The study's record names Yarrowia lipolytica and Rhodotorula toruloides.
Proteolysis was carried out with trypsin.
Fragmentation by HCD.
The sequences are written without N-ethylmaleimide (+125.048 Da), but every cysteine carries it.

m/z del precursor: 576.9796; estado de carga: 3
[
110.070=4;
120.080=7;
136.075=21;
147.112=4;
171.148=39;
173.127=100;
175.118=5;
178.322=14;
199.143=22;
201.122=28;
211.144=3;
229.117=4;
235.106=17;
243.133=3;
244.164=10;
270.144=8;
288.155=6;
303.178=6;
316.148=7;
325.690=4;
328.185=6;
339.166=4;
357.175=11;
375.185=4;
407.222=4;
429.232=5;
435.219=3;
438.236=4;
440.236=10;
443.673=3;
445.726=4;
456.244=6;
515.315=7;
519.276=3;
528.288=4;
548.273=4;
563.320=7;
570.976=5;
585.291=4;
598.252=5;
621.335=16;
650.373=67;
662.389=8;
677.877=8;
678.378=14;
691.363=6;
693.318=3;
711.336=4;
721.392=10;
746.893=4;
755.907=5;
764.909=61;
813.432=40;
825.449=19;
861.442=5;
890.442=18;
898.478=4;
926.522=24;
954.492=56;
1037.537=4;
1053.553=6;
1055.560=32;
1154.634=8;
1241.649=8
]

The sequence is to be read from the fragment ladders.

The precursor ion (m/z 576.9796, charge 3+) has a neutral mass of 1727.917 Da.

Reading from the C-terminal end, the y series starts at water plus a proton (19.018):
y1 175.118: +156.100 = R
y2 303.178: +128.060 = Q
y3 440.236: +137.058 = H
y5 650.373: +210.137 = a mass that would fit L/I + P
y6 813.432: +163.059 = Y
y7 926.522: +113.090 = L/I
y8 1055.560: +129.038 = E
y9 1154.634: +99.074 = V
y10 1241.649: +87.015 = S
Between the last y ion and the whole peptide (MH+): 487.28 = a gap, left open

b ions in order from the N-terminus, measured from a proton (1.007):
b2 201.122: +200.115 = a mass that would fit L/I + S, or T + V
b3 288.155: +87.033 = S
b4 375.185: +87.030 = S

From b 375.185, y 1241.649 and the neutral mass: 113.10 = L/I

Result: (200.115 Da)SSLSVELY(210.137 Da)HQR, incomplete where a mass is shown. Mass does not tell L from I, so L stands for either.

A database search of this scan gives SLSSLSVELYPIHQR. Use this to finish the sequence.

Gap 200.115 -> SL (200.116)
Gap 210.137 -> PI (210.137)
Its calculated mass is 1727.921 Da, and the precursor gives 1727.917.

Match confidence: near certain
Matched peaks:
- 110.070: imm(H)
- 136.075: imm(Y)
- 173.127: a2
- 175.118: y1
- 201.122: b2
- 211.144: internal-PI
- 229.117: internal-VE
- 243.133: internal-EL
- 270.144: b3-H2O
- 288.155: b3
- 303.178: y2
- 316.148: internal-SVE
- 325.690: y5 2+
- 357.175: b4-H2O
- 375.185: b4
- 407.222: y6 2+
- 429.232: internal-LSVE
- 440.236: y3
- 519.276: y8-H2O 2+
- 528.288: y8 2+
- 570.976: precursor-H2O 3+
- 621.335: y10 2+
- 650.373: y5
- 677.877: y11 2+
- 721.392: y12 2+
- 755.907: y13-H2O 2+
- 764.909: y13 2+
- 813.432: y6
- 898.478: b9-H2O
- 926.522: y7
- 1055.560: y8
- 1154.634: y9
- 1241.649: y10